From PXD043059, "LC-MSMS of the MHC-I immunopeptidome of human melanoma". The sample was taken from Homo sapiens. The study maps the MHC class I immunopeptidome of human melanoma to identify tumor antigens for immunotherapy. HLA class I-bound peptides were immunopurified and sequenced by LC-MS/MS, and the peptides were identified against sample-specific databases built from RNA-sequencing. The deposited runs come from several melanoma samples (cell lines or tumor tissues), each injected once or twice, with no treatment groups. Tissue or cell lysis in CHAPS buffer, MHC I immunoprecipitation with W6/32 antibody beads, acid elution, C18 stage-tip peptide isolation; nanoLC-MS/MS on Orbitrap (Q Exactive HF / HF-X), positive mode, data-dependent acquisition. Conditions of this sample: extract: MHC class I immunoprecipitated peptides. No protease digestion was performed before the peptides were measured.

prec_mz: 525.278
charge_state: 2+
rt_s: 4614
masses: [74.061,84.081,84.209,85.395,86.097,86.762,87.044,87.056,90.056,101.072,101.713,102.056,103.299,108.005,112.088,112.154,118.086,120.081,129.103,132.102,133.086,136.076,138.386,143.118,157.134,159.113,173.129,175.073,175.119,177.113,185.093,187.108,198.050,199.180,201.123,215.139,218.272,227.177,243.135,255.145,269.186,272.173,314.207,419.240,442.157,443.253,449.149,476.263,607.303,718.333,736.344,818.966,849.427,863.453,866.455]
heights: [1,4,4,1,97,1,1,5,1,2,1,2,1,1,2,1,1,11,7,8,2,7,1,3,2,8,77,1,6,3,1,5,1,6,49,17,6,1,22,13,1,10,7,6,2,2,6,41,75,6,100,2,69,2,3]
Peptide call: SLIEMGFPR (0.99)
Modified residues: none | Elemental formula: C47H76N12O13S | Monoisotopic mass: 1048.5376 Da | Bonds covered: 7 of 8
Ion assignments: 86.097 imm(L/I) | 102.056 imm(E) | 112.088 imm(R-NH3) | 120.081 imm(F) | 173.129 a(2) | 175.119 y(1) | 199.180 internal LI-CO | 201.123 b(2) | 215.139 internal IE-CO | 227.177 internal LI | 243.135 internal IE | 255.145 y(2)-NH3 | 272.173 y(2) | 314.207 b(3) | 419.240 y(3) | 443.253 b(4) | 476.263 y(4) | 607.303 y(5) | 718.333 y(6)-H2O | 736.344 y(6) | 849.427 y(7)